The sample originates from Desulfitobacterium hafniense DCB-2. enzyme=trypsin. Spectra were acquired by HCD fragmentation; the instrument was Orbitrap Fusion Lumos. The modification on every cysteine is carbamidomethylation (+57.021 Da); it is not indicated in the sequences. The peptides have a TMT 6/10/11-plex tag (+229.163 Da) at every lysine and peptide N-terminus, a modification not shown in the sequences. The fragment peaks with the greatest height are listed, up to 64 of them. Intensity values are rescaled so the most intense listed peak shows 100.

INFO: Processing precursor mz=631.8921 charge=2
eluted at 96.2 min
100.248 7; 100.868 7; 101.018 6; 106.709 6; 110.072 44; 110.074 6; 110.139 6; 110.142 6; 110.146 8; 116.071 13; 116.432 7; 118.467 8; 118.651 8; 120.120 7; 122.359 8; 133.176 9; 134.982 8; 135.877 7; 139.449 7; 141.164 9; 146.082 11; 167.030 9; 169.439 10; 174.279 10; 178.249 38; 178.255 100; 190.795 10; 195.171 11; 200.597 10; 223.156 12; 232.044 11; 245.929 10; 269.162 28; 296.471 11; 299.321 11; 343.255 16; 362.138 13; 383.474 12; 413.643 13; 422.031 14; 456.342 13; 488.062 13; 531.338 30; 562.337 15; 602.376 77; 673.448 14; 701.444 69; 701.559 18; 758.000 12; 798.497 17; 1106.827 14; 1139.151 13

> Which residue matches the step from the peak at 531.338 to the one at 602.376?
Peak-to-peak difference 71.038; matches alanine (A), residue mass 71.037.

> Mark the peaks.
269.16	y2
562.34	y5
343.26	b1
531.34	b3
602.38	b4
701.44	b5
798.50	b6
673.45	a5
110.07	H immonium

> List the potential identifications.
  LSTAVPPVHL - confident, 99%